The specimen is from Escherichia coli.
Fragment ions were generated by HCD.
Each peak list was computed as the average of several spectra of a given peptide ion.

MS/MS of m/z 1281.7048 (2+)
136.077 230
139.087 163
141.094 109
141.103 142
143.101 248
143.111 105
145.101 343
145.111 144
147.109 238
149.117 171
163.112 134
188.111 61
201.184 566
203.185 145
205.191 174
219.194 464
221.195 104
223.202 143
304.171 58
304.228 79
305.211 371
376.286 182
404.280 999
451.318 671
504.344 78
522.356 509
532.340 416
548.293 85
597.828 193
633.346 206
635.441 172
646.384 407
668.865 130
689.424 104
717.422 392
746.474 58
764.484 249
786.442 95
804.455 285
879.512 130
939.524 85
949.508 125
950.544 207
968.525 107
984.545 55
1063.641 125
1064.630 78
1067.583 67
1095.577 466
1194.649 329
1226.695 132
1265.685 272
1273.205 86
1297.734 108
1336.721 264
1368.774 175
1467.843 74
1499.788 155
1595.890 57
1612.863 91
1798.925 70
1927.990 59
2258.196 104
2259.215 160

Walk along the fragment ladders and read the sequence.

Precursor m/z = 1281.7048, charge = 2+, neutral mass = 2561.395 Da.

The y series goes from the C-terminus, and its starting value is water plus a proton (19.018):
y1 451.318: +432.300 = K(+304.21)
y2 522.356: +71.038 = A
y3 635.441: +113.085 = L/I
y4 764.484: +129.043 = E
y5 879.512: +115.028 = D
y6 950.544: +71.032 = A
y7 1063.641: +113.097 = L/I
y8 1226.695: +163.054 = Y
y9 1297.734: +71.039 = A
y10 1368.774: +71.040 = A
y11 1467.843: +99.069 = V
y12 1595.890: +128.047 = Q
What is left from the last y ion to MH+: 966.51 = a gap (residues unknown)

b ions read from the N-terminal end; the starting point is a proton (1.007):
b1 404.280: +403.273 = V with the terminal +304.21
b2 532.340: +128.060 = Q
b3 646.384: +114.044 = N
b4 717.422: +71.038 = A
b5 804.455: +87.033 = S
b7 1095.577: +291.122 = a gap that could be Q + Y
b8 1194.649: +99.072 = V
b9 1265.685: +71.036 = A
b10 1336.721: +71.036 = A
b11 1499.788: +163.067 = Y
b12 1612.863: +113.075 = L/I
b(n) 1798.925: +186.062 = a gap that could be W, or A + D, or E + G

b 804.455 plus y 1595.890 differs from the neutral mass plus two protons by 163.06 = Y

Peptide matched to the spectrum: (itraq8)-VQNASYQVAAYLADEIAK(itraq8), computed mass 2561.395 Da. Note that the steps do not separate L from I.

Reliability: 99%
Fragment ions:
451.318: y1
522.356: y2
635.441: y3
764.484: y4
879.512: y5
950.544: y6
1063.641: y7
1226.695: y8
1297.734: y9
1368.774: y10
1467.843: y11
1595.890: y12
404.280: b1
532.340: b2
646.384: b3
717.422: b4
804.455: b5
1095.577: b7
1194.649: b8
1265.685: b9
1336.721: b10
1499.788: b11
1612.863: b12
1798.925: b14
1927.990: b15
746.474: y4-H2O
786.442: b5-H2O
949.508: b6-H2O
376.286: a1
504.344: a2
689.424: a4
1067.583: a7
1273.205: parent-NH3²⁺
136.077: immonium Y
305.211: intact tag
1064.630: y7 13C